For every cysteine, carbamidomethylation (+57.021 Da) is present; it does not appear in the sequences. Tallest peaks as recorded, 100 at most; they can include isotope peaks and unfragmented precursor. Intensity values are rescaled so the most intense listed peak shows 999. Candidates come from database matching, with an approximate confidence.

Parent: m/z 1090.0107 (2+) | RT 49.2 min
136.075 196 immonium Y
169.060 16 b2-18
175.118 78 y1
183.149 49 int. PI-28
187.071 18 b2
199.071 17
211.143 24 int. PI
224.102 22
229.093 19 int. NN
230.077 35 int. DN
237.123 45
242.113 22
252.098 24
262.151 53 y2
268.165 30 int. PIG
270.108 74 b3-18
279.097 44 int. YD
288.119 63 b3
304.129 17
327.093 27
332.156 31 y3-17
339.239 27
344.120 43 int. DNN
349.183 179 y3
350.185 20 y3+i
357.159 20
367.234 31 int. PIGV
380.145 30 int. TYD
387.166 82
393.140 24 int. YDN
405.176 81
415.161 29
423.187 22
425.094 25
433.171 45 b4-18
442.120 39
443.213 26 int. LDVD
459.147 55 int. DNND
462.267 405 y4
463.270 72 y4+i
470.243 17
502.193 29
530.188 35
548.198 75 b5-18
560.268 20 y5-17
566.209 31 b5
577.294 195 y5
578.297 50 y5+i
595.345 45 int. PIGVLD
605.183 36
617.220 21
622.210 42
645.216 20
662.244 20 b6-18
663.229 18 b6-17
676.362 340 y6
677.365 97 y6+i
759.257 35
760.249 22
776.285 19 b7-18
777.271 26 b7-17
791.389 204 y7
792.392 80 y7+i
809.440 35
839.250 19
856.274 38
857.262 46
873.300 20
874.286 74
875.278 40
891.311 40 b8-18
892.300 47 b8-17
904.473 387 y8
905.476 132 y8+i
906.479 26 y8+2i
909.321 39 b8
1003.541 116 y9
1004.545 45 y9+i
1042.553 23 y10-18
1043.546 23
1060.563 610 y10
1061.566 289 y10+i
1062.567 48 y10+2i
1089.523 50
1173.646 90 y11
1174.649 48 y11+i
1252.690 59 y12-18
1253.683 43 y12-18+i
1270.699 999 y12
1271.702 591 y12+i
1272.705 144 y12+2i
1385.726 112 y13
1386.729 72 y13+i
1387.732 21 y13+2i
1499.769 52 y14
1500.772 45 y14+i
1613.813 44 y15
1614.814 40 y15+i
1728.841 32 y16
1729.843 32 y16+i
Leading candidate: EGTYDNNDPIGVLDVDISSR (99%)
Mods: none; Theoretical neutral mass: 2178.0077 Da; Mass error: -0.4 ppm; Share of listed intensity explained: 87%; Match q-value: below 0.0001; Order not shown by the fragments: E1-G2

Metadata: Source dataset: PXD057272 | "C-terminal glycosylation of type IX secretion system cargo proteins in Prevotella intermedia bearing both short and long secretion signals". Taxonomy: Prevotella intermedia ATCC 25611 = DSM 20706. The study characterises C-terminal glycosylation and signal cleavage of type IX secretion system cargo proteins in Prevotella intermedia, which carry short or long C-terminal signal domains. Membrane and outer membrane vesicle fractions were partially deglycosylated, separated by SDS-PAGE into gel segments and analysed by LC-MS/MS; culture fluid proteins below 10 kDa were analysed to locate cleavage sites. The sample: strain: ATCC 25611; medium: brain-heart infusion and tryptic soy broth with hemin, vitamin K and cysteine; time: 24 h growth. Digestion was done with trypsin. The peptides were measured on Orbitrap Fusion Lumos.